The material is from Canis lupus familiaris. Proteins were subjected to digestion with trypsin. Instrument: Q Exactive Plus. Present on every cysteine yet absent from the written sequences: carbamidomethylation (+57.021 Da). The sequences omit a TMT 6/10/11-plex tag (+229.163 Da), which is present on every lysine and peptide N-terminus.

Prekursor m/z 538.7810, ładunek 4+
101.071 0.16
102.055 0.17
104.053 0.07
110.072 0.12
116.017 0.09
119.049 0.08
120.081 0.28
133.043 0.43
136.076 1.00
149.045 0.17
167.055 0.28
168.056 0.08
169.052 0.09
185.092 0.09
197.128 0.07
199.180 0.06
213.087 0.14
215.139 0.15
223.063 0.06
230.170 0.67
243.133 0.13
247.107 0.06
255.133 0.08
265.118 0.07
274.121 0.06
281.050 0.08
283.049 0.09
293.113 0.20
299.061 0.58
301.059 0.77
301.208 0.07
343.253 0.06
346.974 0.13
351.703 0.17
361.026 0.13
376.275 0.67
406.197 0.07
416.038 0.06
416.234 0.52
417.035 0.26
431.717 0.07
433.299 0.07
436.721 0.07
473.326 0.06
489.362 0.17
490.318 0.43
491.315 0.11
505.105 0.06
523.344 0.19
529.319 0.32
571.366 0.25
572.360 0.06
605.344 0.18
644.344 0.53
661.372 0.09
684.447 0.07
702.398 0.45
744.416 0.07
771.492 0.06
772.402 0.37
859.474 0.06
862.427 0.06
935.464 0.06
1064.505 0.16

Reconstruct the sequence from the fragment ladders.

A precursor at m/z 538.7810 with charge 4+ means a neutral mass of 2151.095 Da.

Reading from the C-terminal end, the y series starts at water plus a proton (19.018):
y1 376.275: +357.257 = K(+229.16)
y2 490.318: +114.043 = N
y3 605.344: +115.026 = D
y4 702.398: +97.054 = P
y5 862.427: +160.029 = C(+57.02)
Step from the last y ion to MH+: 1289.68 = an unresolved gap

b ions: N-terminus first, starting mass one proton (1.007):
b1 301.208: +300.201 = A with the terminal +229.16
b2 416.234: +115.026 = D
b3 529.319: +113.085 = L/I
b4 644.344: +115.025 = D
b5 772.402: +128.058 = Q
b6 935.464: +163.062 = Y
b7 1064.505: +129.041 = E

Across the two ladders, b 1064.505 to the complement of y 862.427: 226.18 = possibly L/I + L/I

So far the sequence reads ADLDQYE(226.18 Da)CPDNK, with masses in place of the unread parts. L = Leu or Ile.

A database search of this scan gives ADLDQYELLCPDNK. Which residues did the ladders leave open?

226.18 = LL (calculated 226.168)
Calculated mass 2151.092 Da; observed 2151.095 Da.

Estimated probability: 99%
What each peak is: 376.275 is y1, 490.318 is y2, 605.344 is y3, 702.398 is y4, 351.703 is y4^2, 862.427 is y5, 431.717 is y5^2, 301.208 is b1, 416.234 is b2, 529.319 is b3, 644.344 is b4, 772.402 is b5, 935.464 is b6, 1064.505 is b7, 185.092 is internal PD-28, 213.087 is internal PD, 215.139 is internal EL-28, 243.133 is internal EL, 265.118 is internal YE-28, 274.121 is internal LC, 293.113 is internal YE, 406.197 is internal YEL, 101.071 is Imm-Q, 102.055 is Imm-E, 133.043 is Imm-C(cam), 136.076 is Imm-Y, 230.170 is cleaved tag